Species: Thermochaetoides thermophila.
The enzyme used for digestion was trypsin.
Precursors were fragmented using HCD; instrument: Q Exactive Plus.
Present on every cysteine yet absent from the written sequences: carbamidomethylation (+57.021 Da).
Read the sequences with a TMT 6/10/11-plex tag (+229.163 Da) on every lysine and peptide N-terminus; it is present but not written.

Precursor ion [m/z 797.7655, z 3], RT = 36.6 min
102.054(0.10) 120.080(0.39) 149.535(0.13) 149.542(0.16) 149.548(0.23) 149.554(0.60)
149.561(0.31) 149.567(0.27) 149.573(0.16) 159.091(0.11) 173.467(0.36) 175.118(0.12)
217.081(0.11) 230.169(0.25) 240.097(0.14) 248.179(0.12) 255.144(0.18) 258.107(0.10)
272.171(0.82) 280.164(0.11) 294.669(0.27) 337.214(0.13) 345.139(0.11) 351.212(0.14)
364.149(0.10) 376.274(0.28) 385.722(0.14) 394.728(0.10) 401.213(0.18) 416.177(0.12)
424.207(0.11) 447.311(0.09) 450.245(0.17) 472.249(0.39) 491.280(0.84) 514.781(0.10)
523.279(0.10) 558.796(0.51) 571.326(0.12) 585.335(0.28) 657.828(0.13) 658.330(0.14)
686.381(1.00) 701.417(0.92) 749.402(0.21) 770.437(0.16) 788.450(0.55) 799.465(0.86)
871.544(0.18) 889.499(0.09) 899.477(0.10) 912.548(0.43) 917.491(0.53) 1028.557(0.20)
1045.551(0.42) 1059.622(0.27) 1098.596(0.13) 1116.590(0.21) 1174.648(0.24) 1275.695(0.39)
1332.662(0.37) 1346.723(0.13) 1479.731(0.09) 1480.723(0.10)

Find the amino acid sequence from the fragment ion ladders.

Precursor (3+) at m/z 797.7655: neutral mass 2390.275 Da.

y ladder from the C-terminus, baseline water + proton = 19.018:
y1 175.118: +156.100 = R
y2 272.171: +97.053 = P
y3 401.213: +129.042 = E
y4 472.249: +71.036 = A
y5 585.335: +113.086 = L/I
y6 686.381: +101.046 = T
y7 799.465: +113.084 = L/I
y8 912.548: +113.083 = L/I
y9 1059.622: +147.074 = F
y10 1174.648: +115.026 = D
y11 1275.695: +101.047 = T
y12 1346.723: +71.028 = A
Between the last y ion and the whole peptide (MH+): 1044.56 = a stretch that the mass alone does not identify

In the b series, reading runs from the N-terminus and begins at a proton (1.007):
b2 491.280: +490.273 = maybe F + N, after taking off the terminal +229.16; order not shown
b4 701.417: +210.137 = maybe L/I + P; order not shown
b5 788.450: +87.033 = S
b6 917.491: +129.041 = E
b7 1045.551: +128.060 = Q
b8 1116.590: +71.039 = A
b10 1332.662: +216.072 = maybe D + T, or E + S; order not shown
b11 1479.731: +147.069 = F

Putting the steps together: [gap 490.273][gap 210.137]SEQATDFLLTLAEPR. This is not a full sequence. Any L could be I.

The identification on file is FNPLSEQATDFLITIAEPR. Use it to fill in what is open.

490.273 Da is [TMT6plex]-FN, whose residues add up to 490.274.
210.137 Da is PL, whose residues add up to 210.137.
Whole peptide: calculated 2390.268 Da, measured 2390.275.

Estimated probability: 99%
Annotated peaks: 102.054: Imm-E; 120.080: Imm-F; 175.118: y1; 217.081: internal-SE; 230.169: cleaved tag; 240.097: internal-EQ-H2O; 255.144: y2-NH3; 258.107: internal-EQ; 272.171: y2; 345.139: internal-SEQ; 364.149: internal-TDF; 401.213: y3; 416.177: internal-SEQA; 472.249: y4; 491.280: b2; 585.335: y5; 686.381: y6; 701.417: b4; 770.437: b5-H2O; 788.450: b5; 799.465: y7; 889.499: a6; 899.477: b6-H2O; 912.548: y8; 917.491: b6; 1045.551: b7; 1059.622: y9; 1116.590: b8; 1174.648: y10; 1275.695: y11; 1332.662: b10; 1346.723: y12; 1479.731: b11; 1480.723: b11 iso1